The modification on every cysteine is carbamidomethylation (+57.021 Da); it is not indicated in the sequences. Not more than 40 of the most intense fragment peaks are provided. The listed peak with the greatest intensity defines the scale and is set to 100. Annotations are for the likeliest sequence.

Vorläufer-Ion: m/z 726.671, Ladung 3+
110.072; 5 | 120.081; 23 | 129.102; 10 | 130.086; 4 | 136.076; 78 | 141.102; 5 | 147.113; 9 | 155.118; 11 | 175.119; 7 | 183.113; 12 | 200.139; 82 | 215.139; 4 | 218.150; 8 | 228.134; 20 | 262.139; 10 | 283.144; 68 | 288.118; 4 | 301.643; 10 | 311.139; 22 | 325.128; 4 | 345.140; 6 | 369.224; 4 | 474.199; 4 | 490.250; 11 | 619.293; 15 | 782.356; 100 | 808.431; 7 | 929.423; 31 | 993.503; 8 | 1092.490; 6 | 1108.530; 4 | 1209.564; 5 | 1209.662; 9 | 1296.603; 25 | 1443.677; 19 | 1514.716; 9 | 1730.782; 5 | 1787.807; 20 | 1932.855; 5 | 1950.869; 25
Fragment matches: 147.113 (y1 +K), 218.150 (y2 +A), 993.503 (y8), 1108.530 (y9 +D), 1209.564 (y10 +T), 1296.603 (y11 +S), 1443.677 (y12 +F), 1514.716 (y13 +A), 1730.782 (y15 +SE), 1787.807 (y16 +G), 1950.869 (y17 +Y), 228.134 (b2 +NI), 129.102 (y1-H2O), 130.086 (y1-NH3), 1932.855 (y17-H2O), 200.139 (a2), 288.118 (int(SEA)), 345.140 (int(GSEA)), 120.081 (imm F), 136.076 (imm Y)
Assignment: NIYGSEAFSTDFQNKEEAK [99%]
Modified residues: none | Explained intensity: 52% | Backbone bonds with an ion: 11 of 18 | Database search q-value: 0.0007 | Protein match: LOC397792 protein (LOC397792, B7ZS59) | Location: 176-194 | Precursor neutral mass: 2176.991 Da | Order taken from the database: N1-I2, S5-E6, F12-E17

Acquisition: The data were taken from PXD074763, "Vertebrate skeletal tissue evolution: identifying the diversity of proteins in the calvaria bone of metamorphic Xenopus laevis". The sample was sourced from Xenopus laevis. Experimental condition: material: calvaria bone (frontoparietal); time: stage NF60 (metamorphic tadpole). Protein cleavage by trypsin. These spectra were measured on Q Exactive HF-X. The software merged each recognised isotope cluster into one peak at charge 1.